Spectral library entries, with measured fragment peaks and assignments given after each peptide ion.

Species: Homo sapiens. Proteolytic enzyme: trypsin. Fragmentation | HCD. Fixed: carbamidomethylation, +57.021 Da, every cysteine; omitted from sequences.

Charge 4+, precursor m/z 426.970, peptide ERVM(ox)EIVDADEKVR
<peaks>
102.055/171 a1
110.071/456
112.087/43 imm(R-NH3)
120.081/538
129.102/999
130.086/162
136.076/267
141.102/43
143.118/91
147.112/158
158.092/40 y1-NH3
159.076/87
175.119/355 y1
185.117/67
185.165/41
187.071/46
187.106/41
187.144/78
197.128/77
203.127/67
215.102/148
215.138/46
223.155/38
232.139/40
240.134/61
257.161/87 y2-NH3
266.161/48 y4++
268.139/85 b2-H2O
269.123/60 b2-NH3
274.187/91 y2
275.207/45
286.149/69 b2
290.146/74
298.138/45
323.682/66 y5++
339.212/58
354.888/49
357.224/52 a3
359.197/182 y6++
367.205/73 b3-H2O
373.692/37
374.884/64
402.286/44 y3
416.712/45 y7++
417.209/51
440.802/40
441.268/47
466.246/52 y8++
522.262/91
531.323/231 y4
551.294/63
643.282/63 b5-H2O
646.347/226 y5
661.290/155 b5
717.382/181 y6
740.703/46
810.706/47
832.414/369 y7
1492.154/53
</peaks>
ID confidence: 99%

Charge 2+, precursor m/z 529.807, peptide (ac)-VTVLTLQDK
<peaks>
101.070/44 imm(Q)
102.055/47
110.071/58
114.091/889 a1
116.070/48
120.080/147
129.102/227 y1-H2O
130.086/59 y1-NH3
136.075/149
147.112/97 y1
157.133/136
169.133/62
173.127/42 int(TV-CO)
175.118/79
185.128/98
185.163/56 int(VL-CO)
187.144/57
197.128/151
199.109/44
201.122/65 int(TV)
207.112/80
213.159/65 int(VL)
215.138/538 a2
225.123/689 b2-H2O
227.181/34
243.133/453 b2
262.139/85 y2
272.171/52
296.197/44
306.182/46
314.207/61 a3
324.191/218 b3-H2O
342.200/64 b3
372.189/98 y3-H2O
373.172/75 y3-NH3
390.198/184 y3
444.519/70
444.570/137
456.292/32
458.226/37 int(TLQD)
481.820/56
503.279/184 y4
508.523/30
510.326/30
554.323/32
581.278/32
586.315/32 y5-H2O
604.329/536 y5
629.335/37
631.331/49
670.366/35
672.849/32
717.413/887 y6
759.363/84
760.373/109
798.474/33 y7-H2O
816.479/999 y7
817.431/33
872.449/65
873.457/157
899.511/48 y8-H2O
909.885/33
917.526/440 y8
927.505/36
</peaks>
ID confidence: 99%

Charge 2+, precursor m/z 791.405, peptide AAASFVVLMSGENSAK
<peaks>
115.088/182 a2
120.082/317 imm(F)
125.072/180 b2-H2O
129.103/110 y1-H2O
143.082/331 b2
147.114/134 y1
159.077/128 int(AS)
169.098/121
207.114/168 int(SF-CO)
212.104/145
214.119/170 b3
218.151/131 y2
219.150/112
235.109/175 int(SF)
245.130/170
256.147/341
268.166/106
283.142/205 b4-H2O
284.141/373
288.136/523 int(ASF-H2O)
301.152/117 b4
305.184/160 y3
306.146/175 int(ASF)
314.152/158
316.167/440 int(SFV-H2O)
334.178/208 int(SFV)
337.190/138
359.173/501
377.182/115 int(AASF)
385.187/137
387.205/426
402.206/166
403.197/140
405.215/120 int(ASFV)
415.236/245
419.227/374 y4
430.207/232 b5-H2O
431.231/108
448.215/153
458.241/430
476.250/185
483.767/121
484.263/222
486.275/207
529.274/245 b6-H2O
530.288/108
531.293/241
533.303/140
547.288/192 b6
548.274/162 y5
557.312/183
605.292/672 y6
646.315/104
692.324/999 y7
717.355/134
804.386/198
806.349/110
823.365/923 y8
936.449/800 y9
1035.519/793 y10
1041.387/174
1128.418/638
1134.589/371 y11
1314.505/110
</peaks>
ID confidence: 99%